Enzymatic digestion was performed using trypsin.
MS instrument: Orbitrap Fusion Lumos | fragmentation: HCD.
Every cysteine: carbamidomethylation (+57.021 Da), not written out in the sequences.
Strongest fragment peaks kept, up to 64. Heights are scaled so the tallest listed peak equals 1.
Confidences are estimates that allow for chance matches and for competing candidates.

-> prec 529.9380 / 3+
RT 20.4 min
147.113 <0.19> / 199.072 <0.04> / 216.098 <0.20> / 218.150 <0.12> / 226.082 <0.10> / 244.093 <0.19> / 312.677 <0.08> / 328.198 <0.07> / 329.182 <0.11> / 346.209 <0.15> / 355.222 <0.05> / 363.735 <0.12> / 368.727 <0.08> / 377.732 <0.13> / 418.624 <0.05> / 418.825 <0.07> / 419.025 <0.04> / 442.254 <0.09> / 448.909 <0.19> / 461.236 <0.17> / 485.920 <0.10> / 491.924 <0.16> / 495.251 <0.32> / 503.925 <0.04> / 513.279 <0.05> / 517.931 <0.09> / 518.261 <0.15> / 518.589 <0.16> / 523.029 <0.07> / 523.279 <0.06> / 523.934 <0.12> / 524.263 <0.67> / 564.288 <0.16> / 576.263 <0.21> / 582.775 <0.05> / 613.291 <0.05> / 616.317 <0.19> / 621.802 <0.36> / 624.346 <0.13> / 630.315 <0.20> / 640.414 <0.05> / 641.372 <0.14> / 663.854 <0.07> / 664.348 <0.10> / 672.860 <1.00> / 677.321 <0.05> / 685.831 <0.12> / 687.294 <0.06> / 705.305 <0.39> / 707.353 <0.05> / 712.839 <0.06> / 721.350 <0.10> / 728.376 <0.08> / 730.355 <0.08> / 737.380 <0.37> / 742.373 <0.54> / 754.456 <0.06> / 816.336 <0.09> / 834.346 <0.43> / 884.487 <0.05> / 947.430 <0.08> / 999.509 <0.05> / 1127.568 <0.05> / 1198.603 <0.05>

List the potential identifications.
NEIRKLEEDDQAK
Chance of being right: 0.99

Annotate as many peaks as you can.
y1+ 147.11 | a2+ 216.10 | y2+ 218.15 | b2-H2O+ 226.08 | b2+ 244.09 | b5-NH3++ 312.68 | y3-H2O+ 328.20 | a3+ 329.18 | y3+ 346.21 | b6-H2O++ 368.73 | b6++ 377.73 | b7++ 442.25 | y11+++ 448.91 | y4+ 461.24 | y12+++ 491.92 | b4+ 513.28 | parent-H2O+++ 523.93 | parent-NH3+++ 524.26 | b9++ 564.29 | y5+ 576.26 | b10-NH3++ 613.29 | y10++ 616.32 | b10++ 621.80 | b5-NH3+ 624.35 | b5+ 641.37 | y11-H2O++ 663.85 | y11-NH3++ 664.35 | y11++ 672.86 | b11-NH3++ 677.32 | b11++ 685.83 | y6-H2O+ 687.29 | y6+ 705.31 | b12-NH3++ 712.84 | b12++ 721.35 | y12-H2O++ 728.38 | y12++ 737.38 | b6+ 754.46 | y7-H2O+ 816.34 | y7+ 834.35 | y8+ 947.43 | b9+ 1127.57